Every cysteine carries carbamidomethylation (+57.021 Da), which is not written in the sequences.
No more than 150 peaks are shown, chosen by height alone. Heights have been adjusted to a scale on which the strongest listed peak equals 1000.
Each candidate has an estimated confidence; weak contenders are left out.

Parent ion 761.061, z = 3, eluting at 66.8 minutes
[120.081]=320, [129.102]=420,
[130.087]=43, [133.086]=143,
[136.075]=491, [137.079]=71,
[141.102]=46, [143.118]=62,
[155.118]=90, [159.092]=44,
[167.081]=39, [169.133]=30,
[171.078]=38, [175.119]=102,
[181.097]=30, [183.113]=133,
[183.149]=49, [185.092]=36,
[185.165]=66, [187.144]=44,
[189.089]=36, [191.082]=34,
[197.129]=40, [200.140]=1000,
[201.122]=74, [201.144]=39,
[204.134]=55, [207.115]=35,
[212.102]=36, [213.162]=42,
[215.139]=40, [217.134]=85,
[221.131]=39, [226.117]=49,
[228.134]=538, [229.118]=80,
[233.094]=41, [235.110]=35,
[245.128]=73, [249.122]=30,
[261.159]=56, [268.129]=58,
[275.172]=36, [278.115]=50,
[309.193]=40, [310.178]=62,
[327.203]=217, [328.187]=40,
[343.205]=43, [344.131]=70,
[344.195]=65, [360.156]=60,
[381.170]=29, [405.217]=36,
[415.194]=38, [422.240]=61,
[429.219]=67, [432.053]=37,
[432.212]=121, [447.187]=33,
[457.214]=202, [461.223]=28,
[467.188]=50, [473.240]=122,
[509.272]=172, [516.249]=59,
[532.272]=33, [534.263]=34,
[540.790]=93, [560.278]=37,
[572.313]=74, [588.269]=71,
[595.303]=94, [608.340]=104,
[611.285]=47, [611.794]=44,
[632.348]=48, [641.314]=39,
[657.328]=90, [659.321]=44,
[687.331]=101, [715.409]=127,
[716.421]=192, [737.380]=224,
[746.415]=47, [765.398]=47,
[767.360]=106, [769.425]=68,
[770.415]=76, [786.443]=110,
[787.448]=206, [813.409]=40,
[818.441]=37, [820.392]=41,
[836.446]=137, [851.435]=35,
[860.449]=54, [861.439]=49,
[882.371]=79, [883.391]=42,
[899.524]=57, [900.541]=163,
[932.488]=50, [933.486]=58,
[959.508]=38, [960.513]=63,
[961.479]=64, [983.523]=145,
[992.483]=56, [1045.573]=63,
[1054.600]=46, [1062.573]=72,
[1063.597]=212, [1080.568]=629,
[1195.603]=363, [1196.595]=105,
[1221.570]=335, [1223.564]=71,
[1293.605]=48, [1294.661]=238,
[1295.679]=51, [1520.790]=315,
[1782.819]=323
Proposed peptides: no confident match
Neutral mass: 2280.161 Da

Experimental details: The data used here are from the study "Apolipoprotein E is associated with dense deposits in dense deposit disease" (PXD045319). Source organism: Homo sapiens. Sample conditions: material: laser-microdissected glomeruli (FFPE kidney biopsy). Enzyme: trypsin.